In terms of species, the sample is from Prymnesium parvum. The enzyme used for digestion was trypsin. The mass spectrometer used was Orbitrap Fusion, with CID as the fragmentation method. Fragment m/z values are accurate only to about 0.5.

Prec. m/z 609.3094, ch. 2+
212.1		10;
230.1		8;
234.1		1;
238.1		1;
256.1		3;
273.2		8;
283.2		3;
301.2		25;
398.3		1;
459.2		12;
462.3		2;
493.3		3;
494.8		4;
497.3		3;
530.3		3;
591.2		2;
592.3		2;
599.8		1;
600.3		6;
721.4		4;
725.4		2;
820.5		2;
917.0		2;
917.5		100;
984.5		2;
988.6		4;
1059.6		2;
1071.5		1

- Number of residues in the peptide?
  Residue count: 12.

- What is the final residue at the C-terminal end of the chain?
  That is lysine (K).

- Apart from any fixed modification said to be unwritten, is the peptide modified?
  Yes, it is modified: carbamidomethylation on C9.

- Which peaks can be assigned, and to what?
  b3-H2O	212.1
b3	230.1
a4	273.2
b4-H2O	283.2
b4	301.2
b5	398.3
y8²⁺	459.2
y4	493.3
y9²⁺	494.8
b6	497.3
y10²⁺	530.3
y5-NH3	591.2
prec-H2O²⁺	600.3
y6	721.4
b8	725.4
y8	917.5
b10	984.5
y9	988.6
y10	1059.6
b11	1071.5

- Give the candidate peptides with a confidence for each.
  {"ASAAPVIDC[Carbamidomethyl]VSK": "99%"}

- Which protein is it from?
  Large ribosomal subunit protein uL15/eL18 domain-containing protein (AB1Y20_011636, A0AB34IIM4), residues 95 to 106.

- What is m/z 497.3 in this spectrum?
  The peak at m/z 497.3 is assigned to b6, which represents the first 6 residues (ASAAPV), charge 1+.

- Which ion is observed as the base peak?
  Ion y8 is the peak at m/z 917.5: the last 8 residues (PVIDCVSK), charge 1+.

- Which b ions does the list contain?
  b3, b4, b5, b6, b8, b10 and b11.